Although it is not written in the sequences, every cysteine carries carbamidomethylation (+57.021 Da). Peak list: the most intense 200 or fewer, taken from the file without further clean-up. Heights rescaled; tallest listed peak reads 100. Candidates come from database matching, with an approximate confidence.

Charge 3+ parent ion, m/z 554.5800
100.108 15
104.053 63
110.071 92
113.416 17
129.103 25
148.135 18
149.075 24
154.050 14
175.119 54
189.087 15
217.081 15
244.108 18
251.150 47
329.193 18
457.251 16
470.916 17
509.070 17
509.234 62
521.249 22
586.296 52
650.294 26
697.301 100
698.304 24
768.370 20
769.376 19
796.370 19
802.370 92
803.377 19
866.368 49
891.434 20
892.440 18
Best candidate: HLEEMGVSEEM(ox)QAR [99%]
Modifications: oxidation on M11; Chemical formula: C66H108N20O26S2; Mass error: -0.2 ppm; Intensity explained: 78%; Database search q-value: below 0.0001; Observed mass: 1660.718 Da
Ions assigned:
* 104.053 = imm(M)
* 110.071 = imm(H)
* 175.119 = y1
* 189.087 = internal-SE-CO
* 217.081 = internal-SE
* 251.150 = b2
* 457.251 = y4-CH4SO
* 509.234 = b4
* 521.249 = y4
* 586.296 = y5-CH4SO
* 650.294 = y5
* 697.301 = b6
* 698.304 = b6 13C
* 768.370 = a7
* 769.376 = a7 13C
* 796.370 = b7
* 802.370 = y7-CH4SO
* 803.377 = y7-CH4SO 13C
* 866.368 = y7

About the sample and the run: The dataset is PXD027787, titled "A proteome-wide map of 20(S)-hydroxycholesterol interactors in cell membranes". The sample is from Mus musculus. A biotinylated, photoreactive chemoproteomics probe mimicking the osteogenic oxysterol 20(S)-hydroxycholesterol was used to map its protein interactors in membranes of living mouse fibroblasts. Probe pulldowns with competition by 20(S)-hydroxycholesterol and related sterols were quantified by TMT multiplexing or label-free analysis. Sample details: strain: NIH3T3; material: cell lysate; extract: biotinylated 20(S)-hydroxycholesterol probe pulldown. Protein cleavage by trypsin. MS2 fragmentation method: HCD.